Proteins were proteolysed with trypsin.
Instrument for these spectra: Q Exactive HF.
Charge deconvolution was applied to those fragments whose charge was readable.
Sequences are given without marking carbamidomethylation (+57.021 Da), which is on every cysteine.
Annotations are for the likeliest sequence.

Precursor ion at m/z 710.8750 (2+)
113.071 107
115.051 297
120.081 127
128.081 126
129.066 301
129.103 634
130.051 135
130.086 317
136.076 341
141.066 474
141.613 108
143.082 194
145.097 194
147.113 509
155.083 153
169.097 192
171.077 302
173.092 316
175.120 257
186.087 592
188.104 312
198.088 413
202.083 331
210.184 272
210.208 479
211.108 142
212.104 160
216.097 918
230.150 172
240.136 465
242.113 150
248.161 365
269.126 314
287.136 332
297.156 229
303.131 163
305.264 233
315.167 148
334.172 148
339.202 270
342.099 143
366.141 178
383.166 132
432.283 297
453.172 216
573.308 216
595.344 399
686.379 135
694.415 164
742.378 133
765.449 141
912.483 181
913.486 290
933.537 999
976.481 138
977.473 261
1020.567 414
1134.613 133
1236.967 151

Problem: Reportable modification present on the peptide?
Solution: No, nothing to report.

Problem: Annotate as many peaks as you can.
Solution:
| m/z | ion |
|---|---|
| 933.537 | y(9) |
| 129.103 | y(1)-H2O |
| 186.087 | b(3) |
| 147.113 | y(1) |
| 240.136 | internal-PAA |
| 1020.567 | y(10) |
| 595.344 | y(5) |
| 248.161 | y(2) |
| 136.076 | imm(Y) |
| 287.136 | b(4) |
| 130.086 | y(1)-NH3 |
| 269.126 | b(4)-H2O |
| 432.283 | y(4) |
| 115.051 | b(2) |
| 339.202 | internal-PAAV |
| 230.150 | y(2)-H2O |
| 694.415 | y(6) |
| 303.131 | internal-TNS |
| 765.449 | y(7) |
| 1134.613 | y(11) |
| 383.166 | b(5)-H2O |

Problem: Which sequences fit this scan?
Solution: GGATNSPAAVYALTK
Confidence in the match: secure, 99%
Alternative assignments: none in contention

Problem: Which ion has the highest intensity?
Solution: Ion: y(9). m/z: 933.537. Corresponds to the last 9 residues (PAAVYALTK), charge 1+.